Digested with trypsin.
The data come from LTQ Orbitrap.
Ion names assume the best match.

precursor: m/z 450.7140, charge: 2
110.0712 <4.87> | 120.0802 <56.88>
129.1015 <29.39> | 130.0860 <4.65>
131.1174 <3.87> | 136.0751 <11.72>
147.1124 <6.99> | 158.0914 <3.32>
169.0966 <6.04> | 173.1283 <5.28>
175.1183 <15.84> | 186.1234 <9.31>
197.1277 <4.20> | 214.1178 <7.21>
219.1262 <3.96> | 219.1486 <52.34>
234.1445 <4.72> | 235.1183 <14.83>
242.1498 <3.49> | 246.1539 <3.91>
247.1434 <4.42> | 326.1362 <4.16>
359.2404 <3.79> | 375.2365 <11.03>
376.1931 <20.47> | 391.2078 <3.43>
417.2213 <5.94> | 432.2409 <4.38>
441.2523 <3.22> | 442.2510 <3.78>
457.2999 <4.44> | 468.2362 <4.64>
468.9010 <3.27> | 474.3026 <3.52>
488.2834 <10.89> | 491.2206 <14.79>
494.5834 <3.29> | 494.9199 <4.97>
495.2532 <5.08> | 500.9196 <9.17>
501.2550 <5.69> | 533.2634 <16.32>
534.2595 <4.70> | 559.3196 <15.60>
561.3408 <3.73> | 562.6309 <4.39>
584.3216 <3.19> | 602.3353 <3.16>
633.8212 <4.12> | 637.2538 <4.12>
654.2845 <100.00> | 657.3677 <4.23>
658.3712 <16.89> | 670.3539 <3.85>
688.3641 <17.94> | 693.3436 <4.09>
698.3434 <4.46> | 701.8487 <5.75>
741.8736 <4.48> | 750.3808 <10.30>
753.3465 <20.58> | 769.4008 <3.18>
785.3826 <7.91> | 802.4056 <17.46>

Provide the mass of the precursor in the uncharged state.
899.413 Da, the result of (m/z minus 1.00728) times 2.

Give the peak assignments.
ion	m/z
y1 +R	175.1183
y3 +NS	376.1931
y4 +D	491.2206
y5 +Y	654.2845
y6 +V	753.3465
b2 +FV	247.1434
y1-NH3	158.0914
y5-NH3	637.2538
a2	219.1486
imm. F	120.0802
imm. Y	136.0751

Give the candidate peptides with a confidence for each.
FVYDNSR - 98%